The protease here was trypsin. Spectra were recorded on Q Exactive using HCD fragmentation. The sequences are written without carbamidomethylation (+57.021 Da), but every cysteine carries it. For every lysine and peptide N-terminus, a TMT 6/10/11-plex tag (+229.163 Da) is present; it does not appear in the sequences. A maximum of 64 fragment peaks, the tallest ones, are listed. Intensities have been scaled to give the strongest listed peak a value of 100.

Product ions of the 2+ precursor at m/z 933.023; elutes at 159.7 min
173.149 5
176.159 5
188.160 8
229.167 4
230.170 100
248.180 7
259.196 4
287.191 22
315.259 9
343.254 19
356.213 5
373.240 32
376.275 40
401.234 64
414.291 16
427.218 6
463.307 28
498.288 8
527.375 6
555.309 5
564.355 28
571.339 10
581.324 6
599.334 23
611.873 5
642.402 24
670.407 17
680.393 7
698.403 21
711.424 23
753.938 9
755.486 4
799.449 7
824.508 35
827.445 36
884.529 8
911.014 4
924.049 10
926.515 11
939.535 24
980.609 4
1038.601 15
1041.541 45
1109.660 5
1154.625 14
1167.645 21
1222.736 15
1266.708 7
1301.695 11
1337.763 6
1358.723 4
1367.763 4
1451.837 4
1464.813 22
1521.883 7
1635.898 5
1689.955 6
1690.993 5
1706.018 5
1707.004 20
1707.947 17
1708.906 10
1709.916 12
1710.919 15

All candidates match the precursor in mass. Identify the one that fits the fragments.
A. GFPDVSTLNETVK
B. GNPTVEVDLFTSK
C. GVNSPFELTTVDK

B. The b and y ions that match come to 2 for A, 21 for B and 2 for C.

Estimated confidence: confident
Peak identities: intact tag at 230.170, b2 at 401.234, b8 at 1041.541, y1 at 376.275, b6 at 827.445, y5 at 824.508, a2 at 373.240, y3 at 564.355, y2 at 463.307, y6 at 939.535, b4 at 599.334, y4 at 711.424, y11 at 1464.813, b1 at 287.191, b5 at 698.403, y8 at 1167.645, a5 at 670.407, y7 at 1038.601, b9 at 1154.625, b7 at 926.515, b10 at 1301.695, a4 at 571.339, b3 at 498.288, a6 at 799.449, b5-H2O at 680.393, y9 at 1266.708, b4-H2O at 581.324, int PTVE at 427.218, y10 at 1367.763, a1 at 259.196